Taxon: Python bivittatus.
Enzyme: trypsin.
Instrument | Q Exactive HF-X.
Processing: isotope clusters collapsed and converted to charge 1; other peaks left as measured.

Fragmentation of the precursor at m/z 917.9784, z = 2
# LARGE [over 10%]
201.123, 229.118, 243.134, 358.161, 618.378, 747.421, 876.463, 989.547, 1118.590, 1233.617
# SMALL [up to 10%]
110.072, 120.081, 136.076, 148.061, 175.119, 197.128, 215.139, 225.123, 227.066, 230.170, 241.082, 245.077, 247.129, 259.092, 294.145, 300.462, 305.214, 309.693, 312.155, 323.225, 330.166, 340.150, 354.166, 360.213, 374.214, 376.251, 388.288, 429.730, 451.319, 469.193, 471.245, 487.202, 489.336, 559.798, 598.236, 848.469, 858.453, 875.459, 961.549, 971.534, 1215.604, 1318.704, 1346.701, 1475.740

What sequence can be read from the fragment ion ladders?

The 2+ precursor ion, m/z 917.9784, has neutral mass 1833.942 Da.

Take a proton (1.007) as the start and read the b series from the N-terminus:
b1 376.251: +375.244 = A with the terminal +304.21
b2 489.336: +113.085 = L/I
b3 618.378: +129.042 = E
b4 747.421: +129.043 = E
b5 876.463: +129.042 = E
b6 989.547: +113.084 = L/I
b7 1118.590: +129.043 = E
b8 1233.617: +115.027 = D
b9 1346.701: +113.084 = L/I
b10 1475.740: +129.039 = E
What remains between the final b ion and the whole peptide (MH+, less water)? 341.20 = unidentified residues

Sequence with mass gaps: (+304.21)-ALEEELEDLE[341.20]. L = Leu or Ile.

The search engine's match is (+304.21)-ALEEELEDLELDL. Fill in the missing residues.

341.20: LDL, 341.195 by calculation
The peptide's calculated mass is 1833.942 Da.

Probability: 0.99
Peaks accounted for: y2 +DL (247.129); y3 +L (360.213); b1 +(+304.21)-A (376.251); b2 +L (489.336); b3 +E (618.378); b4 +E (747.421); b5 +E (876.463); b6 +L (989.547); b7 +E (1118.590); b8 +D (1233.617); b9 +L (1346.701); b10 +E (1475.740); y2-H2O (229.118); y4-H2O (471.245); b5-H2O (858.453); b6-H2O (971.534); b8-H2O (1215.604); a5 (848.469); a6 (961.549); a9 (1318.704); internal LE-CO (215.139); internal LE-H2O (225.123); internal ED-H2O (227.066); internal EE-H2O (241.082); internal LE (243.134); internal ED (245.077); internal EE (259.092); internal LED-H2O (340.150); internal LED (358.161); internal ELED (487.202); cleaved tag (305.214)